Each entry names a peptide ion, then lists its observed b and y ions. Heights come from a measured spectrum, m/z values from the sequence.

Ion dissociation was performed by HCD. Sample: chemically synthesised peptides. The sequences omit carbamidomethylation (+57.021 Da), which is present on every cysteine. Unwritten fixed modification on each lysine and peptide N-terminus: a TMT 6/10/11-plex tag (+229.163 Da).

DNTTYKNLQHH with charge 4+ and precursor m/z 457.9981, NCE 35
[156.077]=999 (y1);
[267.643]=20 (y4++);
[293.136]=120 (y2);
[345.197]=410 (b1);
[421.194]=40 (y3);
[457.584]=90 (y9+++);
[459.240]=370 (b2);
[503.293]=180 (y6++);
[534.278]=50 (y4);
[560.288]=310 (b3);
[584.825]=250 (y7++);
[591.332]=100 (b6++);
[635.349]=100 (y8++);
[661.335]=140 (b4)

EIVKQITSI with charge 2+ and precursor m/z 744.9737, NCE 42
[132.102]=20 (y1);
[219.134]=50 (y2);
[320.182]=10 (y3);
[359.213]=759 (b1);
[464.815]=410 (b4++);
[472.297]=589 (b2);
[528.845]=999 (b5++);
[571.365]=699 (b3);
[585.387]=390 (b6++);
[635.910]=160 (b7++);
[679.426]=70 (b8++);
[918.582]=120 (y6);
[928.623]=30 (b4);
[1017.651]=70 (y7);
[1056.682]=40 (b5);
[1130.735]=50 (y8)

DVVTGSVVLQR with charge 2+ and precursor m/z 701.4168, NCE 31
[175.119]=649 (y1);
[303.178]=70 (y2);
[345.197]=879 (b1);
[430.253]=40 (y8++);
[444.266]=719 (b2);
[515.330]=170 (y4);
[543.334]=599 (b3);
[614.398]=60 (y5);
[644.382]=270 (b4);
[758.452]=470 (y7);
[788.435]=519 (b6);
[859.500]=999 (y8);
[887.504]=849 (b7);
[958.568]=879 (y9);
[986.572]=989 (b8);
[1057.636]=959 (y10);
[1099.656]=410 (b9);
[1227.715]=290 (b10)

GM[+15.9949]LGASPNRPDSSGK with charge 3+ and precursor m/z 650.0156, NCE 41
[287.192]=222 (b1);
[376.276]=173 (y1);
[410.224]=86 (y6++);
[433.297]=247 (y2);
[434.227]=86 (b2);
[488.275]=62 (y7++);
[520.329]=247 (y3);
[593.823]=271 (y9++);
[607.361]=999 (y4);
[637.339]=99 (y10++);
[671.343]=37 (b11++);
[672.857]=62 (y11++);
[701.368]=345 (y12++);
[722.388]=160 (y5);
[757.910]=210 (y13++);
[762.402]=86 (b6);
[819.441]=851 (y6);
[1572.764]=173 (b14)

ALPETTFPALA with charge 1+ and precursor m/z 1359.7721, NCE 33
[203.139]=20 (y2);
[301.207]=450 (b1);
[371.229]=140 (y4);
[414.291]=999 (b2);
[511.344]=30 (b3);
[518.297]=40 (y5);
[640.387]=270 (b4);
[741.434]=260 (b5);
[842.482]=519 (b6);
[946.488]=50 (y9);
[989.551]=460 (b7);
[1059.572]=10 (y10);
[1086.603]=30 (b8);
[1157.640]=130 (b9);
[1270.724]=80 (b10)

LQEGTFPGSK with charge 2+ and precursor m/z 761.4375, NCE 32
[343.254]=370 (b1);
[376.276]=150 (y1);
[463.308]=60 (y2);
[471.313]=240 (b2);
[520.329]=50 (y3);
[600.355]=270 (b3);
[617.382]=999 (y4);
[657.377]=110 (b4);
[758.425]=280 (b5);
[764.450]=200 (y5);
[865.498]=60 (y6);
[905.493]=360 (b6);
[922.520]=240 (y7);
[1002.546]=10 (b7);
[1051.562]=150 (y8);
[1059.567]=30 (b8);
[1146.599]=40 (b9);
[1179.621]=170 (y9)

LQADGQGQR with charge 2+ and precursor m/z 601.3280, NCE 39
[175.119]=759 (y1);
[303.178]=50 (y2);
[343.254]=240 (b1);
[471.313]=220 (b2);
[542.350]=130 (b3);
[545.279]=999 (y5);
[657.377]=609 (b4);
[660.306]=110 (y6);
[714.398]=80 (b5);
[731.343]=130 (y7);
[842.457]=120 (b6);
[859.402]=190 (y8);
[899.478]=60 (b7);
[1027.537]=110 (b8)

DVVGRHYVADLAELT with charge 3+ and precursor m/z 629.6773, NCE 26
[120.066]=70 (y1);
[233.150]=110 (y2);
[578.327]=20 (b8++);
[613.846]=20 (b9++);
[671.359]=160 (b10++);
[727.901]=160 (b11++);
[763.420]=260 (b12++);
[827.941]=999 (b13++);
[884.483]=90 (b14++)

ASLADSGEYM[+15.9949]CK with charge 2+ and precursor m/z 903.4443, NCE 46
[301.207]=739 (b1);
[376.276]=420 (y1);
[388.239]=999 (b2);
[501.323]=470 (b3);
[536.306]=230 (y2);
[572.361]=230 (b4);
[687.387]=659 (b5);
[774.419]=130 (b6);
[831.441]=180 (b7);
[960.484]=190 (b8);
[1123.547]=40 (b9)

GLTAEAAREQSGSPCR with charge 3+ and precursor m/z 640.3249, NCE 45
[175.119]=999 (y1);
[287.192]=230 (b1);
[335.150]=50 (y2);
[400.276]=220 (b2);
[432.202]=220 (y3);
[500.293]=60 (b8++);
[501.323]=340 (b3);
[519.234]=70 (y4);
[564.814]=40 (b9++);
[572.361]=390 (b4);
[576.256]=160 (y5);
[609.786]=110 (y11++);
[628.843]=30 (b10++);
[663.288]=270 (y6);
[700.870]=80 (b12++);
[701.403]=619 (b5);
[709.826]=30 (y13++);
[744.386]=80 (b13++);
[772.440]=300 (b6);
[791.346]=160 (y7);
[843.477]=110 (b7);
[920.389]=170 (y8)

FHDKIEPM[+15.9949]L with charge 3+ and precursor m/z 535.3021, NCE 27
[132.102]=20 (y1);
[279.137]=40 (y2);
[376.190]=380 (y3);
[493.795]=70 (b4++);
[505.233]=10 (y4);
[514.298]=340 (b2);
[550.337]=160 (b5++);
[614.858]=999 (b6++);
[629.324]=10 (b3);
[663.385]=10 (b7++);
[736.902]=50 (b8++)

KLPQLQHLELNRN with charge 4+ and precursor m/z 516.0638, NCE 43
[133.061]=20 (y1);
[289.162]=30 (y2);
[294.218]=140 (b1++);
[350.760]=529 (b2++);
[399.286]=70 (b3++);
[403.205]=40 (y3);
[435.280]=20 (b7+++);
[448.241]=30 (y7++);
[463.315]=999 (b4++);
[515.989]=20 (b9+++);
[516.289]=160 (y4);
[519.857]=400 (b5++);
[583.887]=340 (b6++);
[587.428]=80 (b1);
[645.331]=230 (y5);
[652.416]=30 (b7++);
[700.512]=60 (b2);
[758.416]=190 (y6);
[895.474]=70 (y7);
[925.624]=30 (b4);
[1023.533]=20 (y8);
[1038.708]=20 (b5);
[1136.617]=10 (y9);
[1166.766]=10 (b6)